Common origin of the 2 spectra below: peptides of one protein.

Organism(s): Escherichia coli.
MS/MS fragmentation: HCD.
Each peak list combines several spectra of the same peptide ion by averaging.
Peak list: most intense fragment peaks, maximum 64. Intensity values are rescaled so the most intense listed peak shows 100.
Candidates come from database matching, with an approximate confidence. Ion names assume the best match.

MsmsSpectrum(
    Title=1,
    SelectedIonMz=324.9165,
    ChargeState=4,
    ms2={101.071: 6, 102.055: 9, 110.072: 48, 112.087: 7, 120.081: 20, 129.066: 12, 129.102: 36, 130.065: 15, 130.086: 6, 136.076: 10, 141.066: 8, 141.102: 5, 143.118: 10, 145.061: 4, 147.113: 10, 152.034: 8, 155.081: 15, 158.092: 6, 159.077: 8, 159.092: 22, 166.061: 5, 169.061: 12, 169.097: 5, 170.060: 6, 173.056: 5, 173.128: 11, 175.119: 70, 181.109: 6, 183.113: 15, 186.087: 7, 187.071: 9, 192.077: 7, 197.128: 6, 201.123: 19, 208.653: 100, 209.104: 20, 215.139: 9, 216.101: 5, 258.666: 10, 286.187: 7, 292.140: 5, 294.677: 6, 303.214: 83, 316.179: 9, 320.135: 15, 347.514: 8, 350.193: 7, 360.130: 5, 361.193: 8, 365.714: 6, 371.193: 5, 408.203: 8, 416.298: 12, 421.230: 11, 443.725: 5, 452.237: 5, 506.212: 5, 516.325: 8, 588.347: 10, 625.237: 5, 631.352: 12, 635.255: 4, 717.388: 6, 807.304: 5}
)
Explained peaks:
175.119: y1
303.214: y2
416.298: y3
208.653: y3++
588.347: y5
294.677: y5++
717.388: y6
452.237: y7++
347.514: y8+++
371.193: y9+++
186.087: b2
286.187: y2-NH3
350.193: y6-H2O++
443.725: y7-NH3++
169.061: b2-NH3
158.092: a2
145.061: int. GD-CO
159.077: int. EG-CO
173.056: int. GD
181.109: int. AH-CO
187.071: int. EG
209.104: int. AH
101.071: imm Q
102.055: imm E
110.072: imm H
112.087: imm R-NH3
159.092: imm W
Putative peptide: GQAHWEGDIKR
Assignment confidence: almost certain

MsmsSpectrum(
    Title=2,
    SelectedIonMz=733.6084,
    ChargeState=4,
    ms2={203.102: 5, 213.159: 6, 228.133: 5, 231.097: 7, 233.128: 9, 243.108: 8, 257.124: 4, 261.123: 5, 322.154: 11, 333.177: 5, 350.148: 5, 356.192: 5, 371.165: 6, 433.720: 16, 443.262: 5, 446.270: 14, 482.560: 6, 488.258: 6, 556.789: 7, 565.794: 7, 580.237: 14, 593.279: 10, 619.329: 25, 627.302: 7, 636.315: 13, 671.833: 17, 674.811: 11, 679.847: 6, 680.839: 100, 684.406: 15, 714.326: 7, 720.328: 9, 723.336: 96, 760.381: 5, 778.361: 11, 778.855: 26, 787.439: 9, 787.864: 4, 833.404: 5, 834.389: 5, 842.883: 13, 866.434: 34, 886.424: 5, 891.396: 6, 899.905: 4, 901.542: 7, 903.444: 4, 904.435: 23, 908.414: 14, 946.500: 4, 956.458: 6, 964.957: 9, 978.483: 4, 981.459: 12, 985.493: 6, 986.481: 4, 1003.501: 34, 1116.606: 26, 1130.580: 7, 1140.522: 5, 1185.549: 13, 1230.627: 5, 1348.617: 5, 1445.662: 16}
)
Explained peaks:
333.177: y3
866.434: y7
433.720: y7++
981.459: y8
1185.549: y10
593.279: y10++
1348.617: y11
674.811: y11++
1445.662: y12
723.336: y12++
482.560: y12+++
908.414: y15++
964.957: y16++
443.262: b5
760.381: b8
904.435: b10
1003.501: b11
1230.627: b13
679.847: b14++
714.326: y12-H2O++
778.361: y13-H2O++
778.855: y13-NH3++
842.883: y14-NH3++
899.905: y15-NH3++
886.424: b10-H2O
985.493: b11-H2O
986.481: b11-NH3
203.102: int. TE-CO
213.159: int. VL
228.133: int. LN
231.097: int. TE
233.128: int. PY-CO
243.108: int. NQ
257.124: int. QQ
261.123: int. PY
356.192: int. LNQ
371.165: int. NQQ
580.237: int. PYGFN[+0.9840]
Putative peptide: GKGTVSTESGVLNQQPYGFN[+0.9840]TRFEGEK
Assignment confidence: almost certain

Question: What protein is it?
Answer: Peroxiredoxin OsmC (osmC, P0C0L2).

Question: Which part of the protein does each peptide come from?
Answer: GQAHWEGDIKR (7-17), GKGTVSTESGVLNQQPYGFNTRFEGEK (18-44).

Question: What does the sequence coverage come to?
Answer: Covered residues: 38/143 (27%).